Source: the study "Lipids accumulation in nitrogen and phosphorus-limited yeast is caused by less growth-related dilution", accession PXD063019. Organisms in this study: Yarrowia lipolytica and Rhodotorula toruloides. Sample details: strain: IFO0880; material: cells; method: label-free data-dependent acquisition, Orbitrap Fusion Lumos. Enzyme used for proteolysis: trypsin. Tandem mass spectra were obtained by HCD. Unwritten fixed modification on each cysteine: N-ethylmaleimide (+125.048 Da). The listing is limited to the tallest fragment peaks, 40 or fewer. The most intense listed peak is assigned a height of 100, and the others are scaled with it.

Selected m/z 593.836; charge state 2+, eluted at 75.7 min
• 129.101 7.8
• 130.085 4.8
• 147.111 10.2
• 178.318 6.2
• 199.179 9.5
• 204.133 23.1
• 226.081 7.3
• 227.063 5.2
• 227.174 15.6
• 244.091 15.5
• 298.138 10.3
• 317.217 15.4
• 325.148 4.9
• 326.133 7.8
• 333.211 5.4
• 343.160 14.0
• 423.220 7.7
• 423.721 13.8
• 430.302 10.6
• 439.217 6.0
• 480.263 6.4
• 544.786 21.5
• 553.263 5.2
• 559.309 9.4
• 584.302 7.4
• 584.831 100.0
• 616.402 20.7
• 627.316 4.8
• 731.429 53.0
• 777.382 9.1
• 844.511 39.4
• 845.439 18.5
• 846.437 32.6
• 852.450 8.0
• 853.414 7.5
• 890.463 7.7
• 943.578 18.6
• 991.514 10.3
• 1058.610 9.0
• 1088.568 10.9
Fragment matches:
147.111	y1 +K
204.133	y2 +G
317.217	y3 +L
430.302	y4 +L
616.402	y6 +SV
731.429	y7 +D
844.511	y8 +L
943.578	y9 +V
1058.610	y10 +D
244.091	b2 +QD
343.160	b3 +V
129.101	y1-H2O
130.085	y1-NH3
226.081	b2-H2O
227.063	b2-NH3
325.148	b3-H2O
326.133	b3-NH3
439.217	b4-NH3
553.263	b5-H2O
852.450	b8-H2O
853.414	b8-NH3
584.831	parent-H2O^2
199.179	internal LL-CO
227.174	internal LL
Ranked matches:
1. QDVLDSVLLGK, almost certain, 99%
Mods: none | Explained intensity: 70% | Bond coverage: 9 of 10 | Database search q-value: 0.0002 | Stretches of unproven order: S6-V7